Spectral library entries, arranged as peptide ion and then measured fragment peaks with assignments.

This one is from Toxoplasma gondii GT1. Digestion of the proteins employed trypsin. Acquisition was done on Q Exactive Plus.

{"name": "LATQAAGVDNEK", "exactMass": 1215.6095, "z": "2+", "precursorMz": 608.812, "mz": [803.389, 732.352, 661.316, 185.128, 230.114, 86.097, 157.134, 505.225, 489.242, 716.371, 959.455, 301.150, 119.082, 914.417, 390.199, 1032.491, 84.045, 457.221, 374.214, 244.093, 543.264, 195.077, 101.071, 175.119, 147.113, 604.295, 231.098, 241.081, 477.714, 212.104, 283.139, 285.191, 372.191, 931.451, 268.166, 129.102, 286.177, 507.744, 102.055, 602.323, 173.092, 246.156, 298.103, 396.225, 311.135, 355.124, 499.232, 488.200, 213.087, 259.093, 467.261, 187.071, 155.082, 266.113, 200.103, 354.178, 845.402, 591.284, 586.250, 258.146, 145.097, 1033.478, 355.163, 640.256], "int": [100.0, 73.1, 60.4, 55.4, 54.2, 47.5, 38.4, 32.6, 28.1, 24.5, 23.6, 23.4, 22.6, 22.5, 18.6, 18.2, 17.8, 17.7, 15.9, 15.0, 14.9, 14.7, 13.3, 13.1, 13.0, 13.0, 12.8, 12.7, 12.2, 11.8, 11.6, 11.5, 11.2, 11.1, 11.1, 11.0, 10.9, 10.8, 10.7, 10.5, 10.4, 9.3, 9.3, 8.7, 7.1, 6.5, 6.5, 6.5, 6.4, 6.3, 6.3, 6.3, 6.2, 3.8, 3.8, 3.8, 3.6, 3.4, 3.4, 3.3, 3.1, 3.1, 3.1, 3.0], "assignment": ["y8", "y7", "y6", "b2", "internal-TQ", "immonium L/I", "a2", "y4", "", "", "", "internal-ATQ", "", "y9-NH3", "y3", "y10", "immonium E-H2O", "y9-H2O++", "", "internal-NE", "y11-H2O++", "", "immonium Q", "", "y1", "y5", "", "", "", "internal-TQ-H2O", "internal-ATQ-H2O", "", "y3-H2O", "y9", "b3-H2O", "y1-H2O", "b3", "y10-H2O++", "immonium E", "", "internal-AT", "", "", "b4-H2O", "", "", "", "y4-NH3", "", "", "b5-H2O", "", "internal-AT-H2O", "", "internal-QA", "", "", "", "", "y2-H2O", "internal-AT-CO", "", "", ""]}
Probability correct: 99%

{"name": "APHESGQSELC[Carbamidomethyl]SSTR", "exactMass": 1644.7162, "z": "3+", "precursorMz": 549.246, "mz": [610.262, 450.230, 723.345, 923.385, 175.119, 363.200, 133.043, 707.314, 388.669, 217.082, 939.423, 136.075, 794.342, 199.071, 129.102, 905.378, 852.384, 305.635, 235.119, 189.087, 776.335, 435.196, 755.301, 331.649, 462.199, 1036.471, 777.328, 439.695, 910.495, 267.108, 679.314, 596.279, 723.463, 453.191, 439.192, 906.369, 636.277, 834.368, 169.097, 140.070, 592.249, 737.286, 274.123, 708.307, 921.412, 428.189, 1037.459, 525.243, 444.671, 593.240, 197.129, 579.255, 508.213, 419.783, 353.153, 1374.145, 369.148, 183.548, 276.165, 604.241, 147.112, 397.674, 333.150, 362.678], "int": [100.0, 67.7, 53.6, 24.7, 15.5, 14.0, 13.5, 13.3, 12.5, 11.2, 10.4, 10.2, 10.1, 9.9, 9.6, 9.4, 8.6, 7.8, 7.5, 7.4, 7.1, 4.3, 4.2, 4.1, 3.8, 3.7, 3.7, 3.6, 3.5, 3.5, 3.4, 3.2, 3.2, 3.1, 3.1, 3.1, 3.0, 3.0, 3.0, 2.9, 2.8, 2.7, 2.6, 2.6, 2.6, 2.6, 2.5, 2.5, 2.5, 2.4, 2.4, 2.4, 2.4, 2.3, 2.3, 2.3, 2.2, 2.2, 2.2, 2.1, 2.1, 2.1, 2.0, 2.0], "assignment": ["y5", "y4", "y6", "b9", "y1", "y3", "immonium C(cam)", "b7", "b8-H2O++", "internal-ES", "y8", "", "b8", "internal-ES-H2O", "", "b9-H2O", "y7", "y5++", "internal-PH", "internal-ST", "b8-H2O", "b4", "", "", "b9++", "b10", "b8-NH3", "", "", "internal-HE", "a7", "", "", "b9-H2O++", "", "b9-NH3", "internal-PHESGQ", "y7-H2O", "b2", "", "y5-H2O", "", "internal-LC[Carbamidomethyl]", "", "y8-H2O", "", "", "y9-H2O++", "", "y5-NH3", "", "b6", "internal-PHESG", "", "", "", "", "", "y2", "", "", "b8++", "", ""]}
Probability correct: 99%